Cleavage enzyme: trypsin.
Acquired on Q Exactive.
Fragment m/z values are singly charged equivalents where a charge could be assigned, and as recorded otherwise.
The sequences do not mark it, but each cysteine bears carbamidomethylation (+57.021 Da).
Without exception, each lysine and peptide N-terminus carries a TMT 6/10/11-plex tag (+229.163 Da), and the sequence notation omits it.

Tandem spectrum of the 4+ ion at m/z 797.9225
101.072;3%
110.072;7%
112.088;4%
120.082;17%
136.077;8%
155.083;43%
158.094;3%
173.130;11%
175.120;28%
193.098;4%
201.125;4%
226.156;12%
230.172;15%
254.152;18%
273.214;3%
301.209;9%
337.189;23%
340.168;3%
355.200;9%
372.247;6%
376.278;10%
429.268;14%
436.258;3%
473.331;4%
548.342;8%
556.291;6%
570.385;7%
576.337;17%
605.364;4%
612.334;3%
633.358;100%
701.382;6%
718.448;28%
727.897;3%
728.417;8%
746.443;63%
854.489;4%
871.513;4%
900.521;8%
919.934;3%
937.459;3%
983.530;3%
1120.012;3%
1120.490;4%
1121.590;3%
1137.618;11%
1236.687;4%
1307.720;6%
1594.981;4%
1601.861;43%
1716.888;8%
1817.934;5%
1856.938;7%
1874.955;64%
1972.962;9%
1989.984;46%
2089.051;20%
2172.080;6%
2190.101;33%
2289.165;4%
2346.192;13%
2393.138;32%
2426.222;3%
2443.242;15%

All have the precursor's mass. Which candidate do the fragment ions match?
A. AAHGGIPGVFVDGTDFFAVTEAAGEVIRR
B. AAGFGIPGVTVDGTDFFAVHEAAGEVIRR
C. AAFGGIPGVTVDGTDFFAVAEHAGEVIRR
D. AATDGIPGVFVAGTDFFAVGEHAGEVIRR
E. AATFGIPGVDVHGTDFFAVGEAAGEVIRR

Select B (AAGFGIPGVTVDGTDFFAVHEAAGEVIRR).

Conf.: 0.99
Fragment assignments:
- 175.120: y1
- 871.513: y8
- 436.258: y8 2+
- 1137.618: y10
- 1236.687: y11
- 1307.720: y12
- 727.897: y13 2+
- 1601.861: y14
- 1716.888: y15
- 1817.934: y16
- 1874.955: y17
- 1989.984: y18
- 2089.051: y19
- 2190.101: y20
- 2289.165: y21
- 2346.192: y22
- 2443.242: y23
- 301.209: b1
- 372.247: b2
- 429.268: b3
- 576.337: b4
- 633.358: b5
- 746.443: b6
- 900.521: b8
- 158.094: y1-NH3
- 854.489: y8-NH3
- 983.530: y9-NH3
- 1856.938: y17-H2O
- 1972.962: y18-NH3
- 2172.080: y20-H2O
- 2426.222: y23-NH3
- 273.214: a1
- 548.342: a4
- 605.364: a5
- 718.448: a6
- 155.083: PG internal
- 173.130: VT-CO internal
- 201.125: VT internal
- 254.152: PGV internal
- 355.200: PGVT internal
- 110.072: Imm-H
- 112.088: Imm-R-NH3
- 120.082: Imm-F
- 230.172: whole tag